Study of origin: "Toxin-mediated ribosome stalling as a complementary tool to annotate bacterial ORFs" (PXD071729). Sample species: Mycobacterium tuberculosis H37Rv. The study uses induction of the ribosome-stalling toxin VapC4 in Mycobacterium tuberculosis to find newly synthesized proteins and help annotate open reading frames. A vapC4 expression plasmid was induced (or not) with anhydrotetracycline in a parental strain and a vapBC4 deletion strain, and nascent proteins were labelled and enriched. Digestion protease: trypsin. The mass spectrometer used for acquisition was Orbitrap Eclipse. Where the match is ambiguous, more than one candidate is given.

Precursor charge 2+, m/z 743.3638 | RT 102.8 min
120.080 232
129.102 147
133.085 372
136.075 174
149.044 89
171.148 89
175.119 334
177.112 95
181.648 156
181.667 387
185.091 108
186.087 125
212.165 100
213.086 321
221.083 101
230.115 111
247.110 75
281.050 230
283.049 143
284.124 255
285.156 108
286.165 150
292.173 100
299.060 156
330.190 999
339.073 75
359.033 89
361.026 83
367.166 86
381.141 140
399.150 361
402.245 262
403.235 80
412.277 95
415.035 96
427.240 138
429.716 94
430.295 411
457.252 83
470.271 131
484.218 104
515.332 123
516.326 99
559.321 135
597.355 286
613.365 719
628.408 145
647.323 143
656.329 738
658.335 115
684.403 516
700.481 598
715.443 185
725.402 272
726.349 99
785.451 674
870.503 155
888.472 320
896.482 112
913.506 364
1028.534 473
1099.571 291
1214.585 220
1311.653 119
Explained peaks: {"y1 +R": 175.119, "y5": 613.365, "y6 +A": 684.403, "y7 +T": 785.451, "y8 +Q": 913.506, "y9 +D": 1028.534, "y10 +A": 1099.571, "y12 +PD": 1311.653, "y12++": 656.329, "y8-NH3": 896.482, "y12-H2O++": 647.323, "internal PDA": 284.124, "internal PDAD": 399.150}
Best hit: SSPDADQTAPEVLR - 99%
Mods: none
Calculated monoisotopic mass: 1484.7107 Da
Error: +1.6 ppm
Intensity explained: 35%
From protein: DNA ligase A (ligA, P9WNV1)
Organism: Mycobacterium tuberculosis
Neutral mass: 1484.713 Da